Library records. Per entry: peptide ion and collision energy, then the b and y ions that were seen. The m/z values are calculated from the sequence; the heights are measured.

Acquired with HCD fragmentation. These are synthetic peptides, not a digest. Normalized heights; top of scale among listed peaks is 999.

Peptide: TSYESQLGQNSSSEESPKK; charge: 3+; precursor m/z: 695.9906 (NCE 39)
147.113 199 y1
189.087 608 b2
275.208 221 y2
352.150 87 b3
372.261 999 y3
459.293 596 y4
481.193 135 b4
568.225 62 b5
588.335 324 y5
639.302 118 y12 2+
695.844 107 y13 2+
717.378 213 y6
804.410 435 y7
891.442 533 y8
978.474 491 y9
1092.517 449 y10
1220.575 88 y11
1277.597 483 y12
1390.681 133 y13

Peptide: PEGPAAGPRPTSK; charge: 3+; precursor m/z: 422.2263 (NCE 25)
147.113 59 y1
227.103 217 b2
234.145 20 y2
284.124 48 b3
335.193 3 y3
343.203 7 y6 2+
371.714 19 y7 2+
381.177 7 b4
407.233 27 y8 2+
417.217 19 b9 2+
432.245 24 y4
442.751 14 y9 2+
452.214 33 b5
491.277 178 y10 2+
516.267 41 b11 2+
519.788 999 y11 2+
523.251 18 b6
559.783 88 b12 2+
580.273 7 b7
584.309 490 y12 2+
685.399 42 y6
742.421 86 y7
813.458 53 y8
884.495 23 y9
981.548 4 y10

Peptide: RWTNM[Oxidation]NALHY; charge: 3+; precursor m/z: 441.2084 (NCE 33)
182.081 567 y1
279.643 51 b4 2+
319.140 999 y2
343.188 225 b2
353.160 83 b5 2+
382.673 147 y6 2+
432.224 262 y3
444.235 269 b3
503.261 180 y4
558.278 821 b4
583.258 122 y9 2+
617.304 112 y5
705.314 100 b5
764.340 48 y6
819.357 47 b6

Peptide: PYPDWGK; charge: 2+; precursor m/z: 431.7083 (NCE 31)
147.113 91 y1
204.134 125 y2
261.123 220 b2
301.650 66 y5 2+
383.182 20 y6 2+
390.214 608 y3
473.203 11 b4
505.241 125 y4
602.293 999 y5
765.357 168 y6

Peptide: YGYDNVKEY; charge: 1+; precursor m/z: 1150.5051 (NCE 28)
221.092 38 b2
384.155 55 b3
439.219 539 y3
499.182 178 b4
538.287 138 y4
613.225 250 b5
652.330 180 y5
712.294 764 b6
767.357 91 y6
840.389 262 b7
930.420 68 y7
969.431 999 b8
987.442 98 y8

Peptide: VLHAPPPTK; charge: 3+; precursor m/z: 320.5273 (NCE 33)
147.113 488 y1
175.613 23 b3 2+
211.132 39 b4 2+
213.160 21 b2
221.637 30 y4 2+
248.160 725 y2
259.658 46 b5 2+
270.163 15 y5 2+
345.213 828 y3
350.219 999 b3
374.211 96 y7 2+
421.256 458 b4
442.266 731 y4
518.309 130 b5
539.319 310 y5
610.356 145 y6

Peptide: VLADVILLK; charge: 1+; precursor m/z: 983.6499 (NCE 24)
147.113 14 y1
213.160 19 b2
260.197 22 y2
373.281 262 y3
399.224 121 b4
486.365 196 y4
498.292 281 b5
585.433 235 y5
611.376 681 b6
700.460 50 y6
724.460 999 b7
771.497 71 y7
837.544 505 b8
884.582 11 y8

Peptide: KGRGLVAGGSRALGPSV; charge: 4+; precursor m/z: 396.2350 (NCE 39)
118.086 682 y1
186.124 7 b2
200.127 15 b4 2+
205.118 93 y2
256.669 126 b5 2+
295.175 8 b10 3+
302.171 19 y3
306.203 189 b6 2+
341.722 88 b7 2+
342.225 87 b3
347.209 112 b11 3+
359.193 16 y4
370.232 18 b8 2+
370.888 88 b12 3+
398.743 10 b9 2+
399.246 148 b4
408.583 64 b13 3+
427.590 96 b14 3+
442.259 15 b10 2+
485.279 36 y16 3+
512.330 193 b5
520.310 340 b11 2+
543.314 43 y6
555.828 179 b12 2+
611.399 156 b6
612.370 118 b13 2+
640.881 999 b14 2+
682.436 38 b7
796.479 10 b9
883.511 12 b10

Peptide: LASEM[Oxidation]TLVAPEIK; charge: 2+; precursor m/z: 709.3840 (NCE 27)
147.113 119 y1
185.128 264 b2
260.197 205 y2
272.160 82 b3
389.239 16 y3
401.203 62 b4
486.292 999 y4
509.286 106 y9 2+
548.238 67 b5
557.329 943 y5
573.807 51 y10 2+
617.323 139 y11 2+
649.286 74 b6
652.842 70 y12 2+
656.398 619 y6
762.370 79 b7
769.482 304 y7
861.439 117 b8
870.529 467 y8
932.476 126 b9
1017.565 311 y9
1146.608 111 y10
1158.571 18 b11
1233.640 239 y11
1304.677 42 y12

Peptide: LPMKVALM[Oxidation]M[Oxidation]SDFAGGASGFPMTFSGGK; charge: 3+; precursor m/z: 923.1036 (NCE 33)
147.113 147 y1
204.134 75 y2
211.144 220 b2
261.156 194 y3
348.188 421 y4
412.702 92 y8 2+
470.280 110 b4
495.256 365 y5
569.348 89 b5
596.304 483 y6
625.303 185 b11 2+
640.385 300 b6
753.469 76 b7
824.397 999 y8
971.466 128 y9
972.457 82 b19 2+
1028.487 156 y10
1115.519 203 y11
1243.578 132 y13
1300.599 255 y14

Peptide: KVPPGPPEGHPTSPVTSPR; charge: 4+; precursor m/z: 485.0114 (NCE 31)
175.119 119 y1
228.171 26 b2
230.629 23 y4 2+
272.172 119 y2
325.223 62 b3
328.690 43 y6 2+
359.204 157 y3
430.237 15 b9 2+
460.251 999 y4
471.256 78 y9 2+
479.298 769 b5
486.916 49 y14 3+
498.767 19 b10 2+
539.786 43 y10 2+
559.320 63 y5
568.296 81 y11 2+
570.625 21 y17 3+
597.817 15 b12 2+
632.818 213 y12 2+
641.333 332 b13 2+
656.373 132 y6
681.344 553 y13 2+
729.870 50 y14 2+
739.394 32 b15 2+
743.405 83 y7
758.381 24 y15 2+
806.908 25 y16 2+
844.452 56 y8
941.505 536 y9
996.526 22 b10

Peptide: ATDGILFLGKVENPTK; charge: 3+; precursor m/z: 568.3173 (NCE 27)
147.113 14 y1
173.092 196 b2
248.160 4 y2
288.119 15 b3
344.187 1 y6 2+
345.140 28 b4
345.213 39 y3
408.235 5 y7 2+
436.745 24 y8 2+
458.225 15 b5
459.256 28 y4
493.287 39 y9 2+
558.327 2 b11 2+
566.822 114 y10 2+
571.309 4 b6
588.299 20 y5
623.364 301 y11 2+
679.906 61 y12 2+
687.367 34 y6
708.417 329 y13 2+
718.377 2 b7
728.396 1 b14 2+
765.930 999 y14 2+
778.920 2 b15 2+
815.462 12 y7
816.454 155 y15 2+
831.461 1 b8
872.484 76 y8
985.568 41 y9
1132.636 32 y10
1245.720 11 y11